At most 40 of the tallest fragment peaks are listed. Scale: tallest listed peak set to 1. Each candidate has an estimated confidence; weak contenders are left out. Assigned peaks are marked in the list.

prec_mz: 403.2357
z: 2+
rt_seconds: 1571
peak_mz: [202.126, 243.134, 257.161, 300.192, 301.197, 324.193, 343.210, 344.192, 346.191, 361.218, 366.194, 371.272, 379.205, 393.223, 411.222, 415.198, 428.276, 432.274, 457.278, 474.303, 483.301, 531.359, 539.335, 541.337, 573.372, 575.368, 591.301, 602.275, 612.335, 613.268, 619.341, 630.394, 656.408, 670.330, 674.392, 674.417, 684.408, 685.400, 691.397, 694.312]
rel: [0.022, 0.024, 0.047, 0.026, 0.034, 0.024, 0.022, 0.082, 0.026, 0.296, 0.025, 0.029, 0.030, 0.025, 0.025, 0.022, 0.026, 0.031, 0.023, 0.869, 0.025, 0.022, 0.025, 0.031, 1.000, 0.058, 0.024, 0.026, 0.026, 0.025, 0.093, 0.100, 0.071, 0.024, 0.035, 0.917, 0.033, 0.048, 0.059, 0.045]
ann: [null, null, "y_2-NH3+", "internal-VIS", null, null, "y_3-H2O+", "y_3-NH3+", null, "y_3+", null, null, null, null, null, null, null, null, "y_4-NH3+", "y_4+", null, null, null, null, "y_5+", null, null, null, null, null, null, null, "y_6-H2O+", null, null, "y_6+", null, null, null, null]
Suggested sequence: MTVISVR 0.99
Molecular formula: C34H64N10O10S; Calculated mass: 804.4528 Da; Precursor error: +5.1 ppm; Explained intensity: 76%; Bonds covered: 4 of 6; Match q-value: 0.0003

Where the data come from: Source species: Caulobacter vibrioides NA1000. Sample conditions: strain: NA1000; medium: PYE. The proteins underwent trypsin digestion. These spectra were measured on timsTOF Pro.